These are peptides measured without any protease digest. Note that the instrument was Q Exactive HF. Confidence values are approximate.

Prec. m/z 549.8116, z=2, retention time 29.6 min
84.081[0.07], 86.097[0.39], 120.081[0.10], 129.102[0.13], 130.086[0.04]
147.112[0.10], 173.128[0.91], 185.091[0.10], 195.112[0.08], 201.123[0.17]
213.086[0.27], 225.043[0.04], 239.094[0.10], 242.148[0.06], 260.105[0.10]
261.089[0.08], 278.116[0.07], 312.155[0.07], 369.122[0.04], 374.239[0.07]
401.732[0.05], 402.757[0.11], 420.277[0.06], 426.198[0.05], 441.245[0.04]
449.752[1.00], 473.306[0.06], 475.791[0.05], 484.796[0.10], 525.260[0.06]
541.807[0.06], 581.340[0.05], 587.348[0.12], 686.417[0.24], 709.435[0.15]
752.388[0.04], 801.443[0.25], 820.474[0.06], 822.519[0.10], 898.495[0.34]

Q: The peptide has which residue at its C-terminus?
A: That is lysine (K).

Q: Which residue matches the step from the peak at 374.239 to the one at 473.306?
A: Observed difference: 99.067. Matching residue: valine (V). Residue mass: 99.068.

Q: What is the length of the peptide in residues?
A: 10 residues long.

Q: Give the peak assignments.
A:
y1 +K	147.112
y3 +NL	374.239
y4 +V	473.306
y5 +N	587.348
y6 +V	686.417
y7 +D	801.443
y8 +P	898.495
y8^2	449.752
b2 +SI	201.123
y1-H2O	129.102
y1-NH3	130.086
a2	173.128
internal PD-CO	185.091
internal PD	213.086
internal PDV	312.155
internal PDVN	426.198
internal NVNL	441.245
imm K-NH3	84.081
imm L/I	86.097

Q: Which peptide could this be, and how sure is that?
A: SIPDVNVNLK (near certain, 99%)

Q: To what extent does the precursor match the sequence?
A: The expected m/z is 549.8113, making the error +0.5 ppm.

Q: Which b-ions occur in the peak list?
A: b2.

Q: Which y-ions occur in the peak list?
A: y1, y3, y4, y5, y6, y7 and y8.